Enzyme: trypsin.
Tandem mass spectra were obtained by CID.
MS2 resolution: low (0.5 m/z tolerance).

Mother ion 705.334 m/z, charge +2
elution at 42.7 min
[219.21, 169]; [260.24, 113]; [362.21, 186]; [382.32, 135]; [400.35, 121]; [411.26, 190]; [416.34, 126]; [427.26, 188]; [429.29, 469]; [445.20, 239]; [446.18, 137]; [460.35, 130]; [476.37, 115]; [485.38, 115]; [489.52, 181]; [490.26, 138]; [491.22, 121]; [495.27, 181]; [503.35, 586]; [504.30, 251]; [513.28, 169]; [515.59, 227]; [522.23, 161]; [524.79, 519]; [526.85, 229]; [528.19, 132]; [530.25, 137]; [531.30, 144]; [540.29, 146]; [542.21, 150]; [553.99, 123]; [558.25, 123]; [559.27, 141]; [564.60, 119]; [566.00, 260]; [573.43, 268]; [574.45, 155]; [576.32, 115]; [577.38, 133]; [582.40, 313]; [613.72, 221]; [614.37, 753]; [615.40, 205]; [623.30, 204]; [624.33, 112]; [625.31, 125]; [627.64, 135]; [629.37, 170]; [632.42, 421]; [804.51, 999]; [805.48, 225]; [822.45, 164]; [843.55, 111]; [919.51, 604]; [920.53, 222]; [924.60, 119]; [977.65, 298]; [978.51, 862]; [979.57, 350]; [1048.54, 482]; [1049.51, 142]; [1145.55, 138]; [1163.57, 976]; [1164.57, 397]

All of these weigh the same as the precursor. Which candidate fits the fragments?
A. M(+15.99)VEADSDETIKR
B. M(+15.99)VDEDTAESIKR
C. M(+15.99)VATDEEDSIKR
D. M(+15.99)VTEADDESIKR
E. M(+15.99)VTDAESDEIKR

M(+15.99)VDEDTAESIKR, choice B.

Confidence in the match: 99%
Identified fragments:
a2 219.21
b3 362.21
y3 416.34
y8^2+ 460.35
y4-H2O 485.38
b4 491.22
y4 503.35
y4 13C 504.30
y9^2+ 524.79
y10^2+ 582.40
y5-H2O 614.37
y5 632.42
y7 804.51
y7 13C 805.48
y8 919.51
y8 13C 920.53
y9 1048.54
y9 13C 1049.51
y10-H2O 1145.55
y10 1163.57
y10 13C 1164.57